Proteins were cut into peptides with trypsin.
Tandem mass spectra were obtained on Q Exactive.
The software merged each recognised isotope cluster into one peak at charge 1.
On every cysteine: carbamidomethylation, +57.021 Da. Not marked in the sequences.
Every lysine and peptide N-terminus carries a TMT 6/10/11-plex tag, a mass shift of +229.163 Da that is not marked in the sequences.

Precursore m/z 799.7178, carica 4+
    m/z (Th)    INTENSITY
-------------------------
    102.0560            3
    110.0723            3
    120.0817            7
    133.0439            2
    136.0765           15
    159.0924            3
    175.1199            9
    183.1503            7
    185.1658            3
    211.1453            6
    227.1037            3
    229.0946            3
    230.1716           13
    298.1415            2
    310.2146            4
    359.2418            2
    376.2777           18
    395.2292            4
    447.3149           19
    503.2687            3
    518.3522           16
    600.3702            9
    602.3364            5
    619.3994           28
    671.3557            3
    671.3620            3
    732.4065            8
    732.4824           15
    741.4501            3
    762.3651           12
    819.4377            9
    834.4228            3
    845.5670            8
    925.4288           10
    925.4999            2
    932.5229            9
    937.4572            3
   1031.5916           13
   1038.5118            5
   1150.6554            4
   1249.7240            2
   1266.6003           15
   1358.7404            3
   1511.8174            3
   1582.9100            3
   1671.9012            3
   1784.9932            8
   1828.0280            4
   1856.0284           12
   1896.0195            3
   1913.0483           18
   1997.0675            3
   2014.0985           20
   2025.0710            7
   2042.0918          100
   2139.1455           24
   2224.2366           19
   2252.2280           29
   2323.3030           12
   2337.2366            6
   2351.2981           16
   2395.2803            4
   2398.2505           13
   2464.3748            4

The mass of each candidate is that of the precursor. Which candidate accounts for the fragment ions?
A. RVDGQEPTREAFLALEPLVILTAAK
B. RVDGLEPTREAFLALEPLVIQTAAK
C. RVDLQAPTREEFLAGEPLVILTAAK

C, which is RVDLQAPTREEFLAGEPLVILTAAK. b and y ions matched: 13 for A, 6 for B and 16 for C.

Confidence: very strong
Fragment matches:
- y1, 376.2777
- y2, 447.3149
- y3, 518.3522
- y4, 619.3994
- y5, 732.4824
- y6, 845.5670
- b3, 600.3702
- b12, 1671.9012
- b13, 1784.9932
- b14, 1856.0284
- b15, 1913.0483
- b16, 2042.0918
- b17, 2139.1455
- b18, 2252.2280
- b19, 2351.2981
- b20, 2464.3748
- b9-NH3, 1249.7240
- b15-NH3, 1896.0195
- b16-NH3, 2025.0710
- a14, 1828.0280
- a16, 2014.0985
- a18, 2224.2366
- a19, 2323.3030
- int(PL-CO), 183.1503
- int(PL), 211.1453
- int(EP), 227.1037
- int(PLV), 310.2146
- immonium E, 102.0560
- immonium F, 120.0817
- intact tag, 230.1716